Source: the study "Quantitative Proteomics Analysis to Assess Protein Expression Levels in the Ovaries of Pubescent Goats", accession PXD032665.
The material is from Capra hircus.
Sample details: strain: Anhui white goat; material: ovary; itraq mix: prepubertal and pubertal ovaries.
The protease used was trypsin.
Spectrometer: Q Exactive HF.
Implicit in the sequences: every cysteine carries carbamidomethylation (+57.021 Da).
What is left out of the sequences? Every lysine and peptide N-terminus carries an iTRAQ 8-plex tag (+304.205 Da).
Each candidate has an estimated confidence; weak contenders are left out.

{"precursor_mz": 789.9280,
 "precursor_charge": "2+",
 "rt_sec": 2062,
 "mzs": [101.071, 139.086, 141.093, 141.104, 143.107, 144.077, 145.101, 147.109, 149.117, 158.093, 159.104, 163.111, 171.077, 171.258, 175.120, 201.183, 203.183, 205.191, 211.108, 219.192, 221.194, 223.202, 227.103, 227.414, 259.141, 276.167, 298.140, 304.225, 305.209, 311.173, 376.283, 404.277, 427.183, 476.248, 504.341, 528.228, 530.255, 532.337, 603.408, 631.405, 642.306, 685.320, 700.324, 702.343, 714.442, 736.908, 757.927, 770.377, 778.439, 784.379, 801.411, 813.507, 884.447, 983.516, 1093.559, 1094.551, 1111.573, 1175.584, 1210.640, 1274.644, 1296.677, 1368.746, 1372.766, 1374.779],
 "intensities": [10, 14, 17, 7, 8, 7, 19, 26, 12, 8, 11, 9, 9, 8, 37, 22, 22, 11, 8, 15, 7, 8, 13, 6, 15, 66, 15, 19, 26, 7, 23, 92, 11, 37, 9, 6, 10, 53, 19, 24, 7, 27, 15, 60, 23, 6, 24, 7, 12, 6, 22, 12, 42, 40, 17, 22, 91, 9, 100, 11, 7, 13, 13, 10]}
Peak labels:
* 101.071 = immonium Q
* 158.093 = y1-NH3
* 175.120 = y1
* 259.141 = y2-NH3
* 276.167 = y2
* 298.140 = internal PEA
* 376.283 = a1
* 404.277 = b1
* 427.183 = internal PEAE
* 476.248 = y4
* 504.341 = a2
* 528.228 = internal PEAET
* 532.337 = b2
* 603.408 = a3
* 631.405 = b3
* 685.320 = y6-NH3
* 702.343 = y6
* 714.442 = b4-CH4SO
* 757.927 = prec-CH4SO^2
* 778.439 = b4
* 784.379 = y7-NH3
* 801.411 = y7
* 884.447 = y8-CH4SO
* 983.516 = y9-CH4SO
* 1111.573 = y10-CH4SO
* 1175.584 = y10
First choice: VQVM[+15.9949]VPEAETR (secure, 99%)
Modifications: oxidation on M4; Calculated monoisotopic mass: 1577.8390 Da; Explained intensity: 58%; Bonds covered: 8 of 10; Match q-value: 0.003; Precursor neutral mass: 1577.841 Da